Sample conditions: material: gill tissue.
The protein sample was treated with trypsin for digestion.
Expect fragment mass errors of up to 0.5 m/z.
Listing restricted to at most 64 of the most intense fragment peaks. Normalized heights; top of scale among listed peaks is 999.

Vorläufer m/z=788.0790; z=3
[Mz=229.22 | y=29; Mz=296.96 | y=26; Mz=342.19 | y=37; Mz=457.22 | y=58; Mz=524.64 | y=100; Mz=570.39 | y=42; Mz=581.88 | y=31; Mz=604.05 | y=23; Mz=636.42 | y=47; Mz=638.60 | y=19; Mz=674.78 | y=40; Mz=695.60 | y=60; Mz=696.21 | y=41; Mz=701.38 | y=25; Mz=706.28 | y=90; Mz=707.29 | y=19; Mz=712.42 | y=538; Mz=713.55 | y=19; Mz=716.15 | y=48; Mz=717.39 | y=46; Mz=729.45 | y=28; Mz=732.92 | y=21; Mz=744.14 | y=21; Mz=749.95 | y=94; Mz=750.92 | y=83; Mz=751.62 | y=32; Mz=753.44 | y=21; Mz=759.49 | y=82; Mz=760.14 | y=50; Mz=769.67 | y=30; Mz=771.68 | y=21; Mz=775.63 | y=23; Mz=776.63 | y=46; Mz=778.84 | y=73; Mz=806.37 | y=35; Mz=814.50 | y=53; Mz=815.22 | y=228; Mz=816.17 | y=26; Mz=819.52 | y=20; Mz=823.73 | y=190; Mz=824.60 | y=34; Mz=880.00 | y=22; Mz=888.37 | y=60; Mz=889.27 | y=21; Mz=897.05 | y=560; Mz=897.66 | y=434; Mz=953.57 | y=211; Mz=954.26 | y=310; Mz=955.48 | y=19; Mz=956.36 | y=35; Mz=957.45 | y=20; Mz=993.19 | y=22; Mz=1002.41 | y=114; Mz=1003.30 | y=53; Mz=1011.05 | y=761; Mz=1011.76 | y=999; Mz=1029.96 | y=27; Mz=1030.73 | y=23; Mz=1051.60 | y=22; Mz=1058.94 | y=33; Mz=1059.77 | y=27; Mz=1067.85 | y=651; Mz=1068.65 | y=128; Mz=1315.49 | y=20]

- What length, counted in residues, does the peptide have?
  20 residues in total.

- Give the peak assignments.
  m/z 229.22: b2
m/z 342.19: b3
m/z 457.22: b4
m/z 524.64: y9^2
m/z 570.39: b5
m/z 581.88: y10^2
m/z 695.60: y12^2
m/z 712.42: y18^3
m/z 749.95: y19^3
m/z 759.49: y13^2
m/z 815.22: y14-17^2
m/z 819.52: y7
m/z 823.73: y14^2
m/z 897.05: y15^2
m/z 953.57: y16^2
m/z 1002.41: y17-18^2 or y17-17^2
m/z 1011.05: y17^2
m/z 1067.85: y18^2

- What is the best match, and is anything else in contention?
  {"DLIDLFQQNLDLDKEKESAK": "99%"}